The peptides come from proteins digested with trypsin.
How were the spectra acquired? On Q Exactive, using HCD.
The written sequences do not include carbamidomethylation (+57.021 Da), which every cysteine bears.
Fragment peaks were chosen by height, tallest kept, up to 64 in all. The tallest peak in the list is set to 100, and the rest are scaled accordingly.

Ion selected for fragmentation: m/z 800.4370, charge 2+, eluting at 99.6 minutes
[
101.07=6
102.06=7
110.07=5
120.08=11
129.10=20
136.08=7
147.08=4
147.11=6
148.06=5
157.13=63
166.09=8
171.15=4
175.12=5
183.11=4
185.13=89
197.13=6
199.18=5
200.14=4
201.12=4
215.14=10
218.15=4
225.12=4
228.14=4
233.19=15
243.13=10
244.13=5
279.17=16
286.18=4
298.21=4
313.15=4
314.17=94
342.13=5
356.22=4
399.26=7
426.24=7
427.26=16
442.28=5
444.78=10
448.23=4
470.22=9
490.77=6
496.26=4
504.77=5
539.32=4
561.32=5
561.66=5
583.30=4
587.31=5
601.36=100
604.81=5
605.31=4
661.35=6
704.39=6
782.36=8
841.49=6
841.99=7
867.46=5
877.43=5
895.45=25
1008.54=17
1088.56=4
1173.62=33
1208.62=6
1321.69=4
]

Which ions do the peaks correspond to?
y1 166.09, y2 279.17, y6 704.39, y10 1173.62, y10^2+ 587.31, b2 185.13, b3 314.17, b4 427.26, b11 1208.62, b11^2+ 604.81, b12 1321.69, b12^2+ 661.35, a2 157.13, a3 286.18, a4 399.26, int. NL-CO 200.14, int. IE-CO 215.14, int. IE-H2O 225.12, int. NL 228.14, int. IE 243.13, int. DK 244.13, int. PTN 313.15, int. PED 342.13, int. IEL 356.22, int. PTNL 426.24, int. PEDK 470.22, int. PTNLL 539.32, Imm-E 102.06, Imm-F 120.08

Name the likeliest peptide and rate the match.
AIELPEDKPTNLLF 99%

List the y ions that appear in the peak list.
y1, y2, y6 and y10.

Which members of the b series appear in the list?
b2, b3, b4, b11 and b12.